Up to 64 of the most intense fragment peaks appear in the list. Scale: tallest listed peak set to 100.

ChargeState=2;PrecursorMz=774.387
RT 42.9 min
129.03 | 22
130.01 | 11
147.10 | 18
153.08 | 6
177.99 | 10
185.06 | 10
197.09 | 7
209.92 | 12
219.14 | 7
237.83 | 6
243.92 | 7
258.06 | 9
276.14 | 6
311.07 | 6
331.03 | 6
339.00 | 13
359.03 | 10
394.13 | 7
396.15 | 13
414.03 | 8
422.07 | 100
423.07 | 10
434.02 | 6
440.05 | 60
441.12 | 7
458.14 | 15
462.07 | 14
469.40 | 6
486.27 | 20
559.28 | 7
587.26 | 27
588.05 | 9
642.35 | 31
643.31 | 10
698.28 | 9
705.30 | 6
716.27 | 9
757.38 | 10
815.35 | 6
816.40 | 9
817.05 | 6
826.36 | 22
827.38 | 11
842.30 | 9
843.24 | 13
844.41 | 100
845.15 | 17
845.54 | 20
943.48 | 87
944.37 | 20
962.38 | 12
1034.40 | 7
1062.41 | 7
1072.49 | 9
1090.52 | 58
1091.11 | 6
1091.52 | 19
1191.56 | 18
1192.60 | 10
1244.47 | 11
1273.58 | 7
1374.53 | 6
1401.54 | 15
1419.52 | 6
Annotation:
129.03 → y1-H2O
147.10 → y1
258.06 → y2-H2O
276.14 → y2
339.00 → b4-H2O
440.05 → b5-H2O
458.14 → b5
486.27 → y4
587.26 → b6-H2O or y10-H2O(2+)
642.35 → y5
643.31 → y5 iso1
757.38 → y6
826.36 → y7-H2O
844.41 → y7
943.48 → y8
944.37 → y8 iso1
1034.40 → a10
1062.41 → b10
1072.49 → y9-H2O
1090.52 → y9
1191.56 → y10
1192.60 → y10 iso1
1401.54 → b13
Candidate: [Gln->pyro-Glu]-QGSTTFVSDRPLEK
Confidence in the match: 99%
Formula: C67H106N18O24
Neutral mass: 1546.759 Da
Residues the ladder does not order: Q1-T4, P11-L12

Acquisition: Protease used: trypsin. Fragmentation was carried out by HCD. Low-resolution MS/MS; allow 0.5 m/z on fragment masses.